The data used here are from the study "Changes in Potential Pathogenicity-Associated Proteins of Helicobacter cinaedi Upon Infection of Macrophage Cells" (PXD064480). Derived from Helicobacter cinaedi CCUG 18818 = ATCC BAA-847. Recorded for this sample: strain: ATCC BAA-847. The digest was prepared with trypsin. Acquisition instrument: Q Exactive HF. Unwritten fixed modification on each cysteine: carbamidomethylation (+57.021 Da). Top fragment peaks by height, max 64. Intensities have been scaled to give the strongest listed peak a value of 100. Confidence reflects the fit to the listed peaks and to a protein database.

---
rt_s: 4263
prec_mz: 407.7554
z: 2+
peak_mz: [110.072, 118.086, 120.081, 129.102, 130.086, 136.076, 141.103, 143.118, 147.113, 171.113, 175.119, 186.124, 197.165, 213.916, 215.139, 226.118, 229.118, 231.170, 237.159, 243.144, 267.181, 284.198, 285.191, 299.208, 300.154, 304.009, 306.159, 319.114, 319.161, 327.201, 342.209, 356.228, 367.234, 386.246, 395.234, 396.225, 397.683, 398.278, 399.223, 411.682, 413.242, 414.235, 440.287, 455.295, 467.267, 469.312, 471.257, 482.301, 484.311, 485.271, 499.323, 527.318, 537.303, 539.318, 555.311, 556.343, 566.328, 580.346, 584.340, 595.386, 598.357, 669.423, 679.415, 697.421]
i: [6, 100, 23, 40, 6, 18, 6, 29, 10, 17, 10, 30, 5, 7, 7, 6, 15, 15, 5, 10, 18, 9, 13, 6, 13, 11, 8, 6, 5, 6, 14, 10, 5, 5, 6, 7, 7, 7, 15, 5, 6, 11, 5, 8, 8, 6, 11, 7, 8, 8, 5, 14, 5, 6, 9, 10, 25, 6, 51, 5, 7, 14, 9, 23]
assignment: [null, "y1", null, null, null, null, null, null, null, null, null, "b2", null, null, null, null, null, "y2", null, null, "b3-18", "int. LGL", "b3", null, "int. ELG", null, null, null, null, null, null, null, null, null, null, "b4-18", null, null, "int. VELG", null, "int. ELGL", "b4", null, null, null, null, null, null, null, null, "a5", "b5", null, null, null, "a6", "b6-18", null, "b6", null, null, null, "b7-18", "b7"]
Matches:
#1 GKVELGLV [almost certain]
Mods: none; Calculated mass: 813.4960 Da; Error: +0.3 ppm; Bond coverage: 6 of 7; Observed mass: 813.496 Da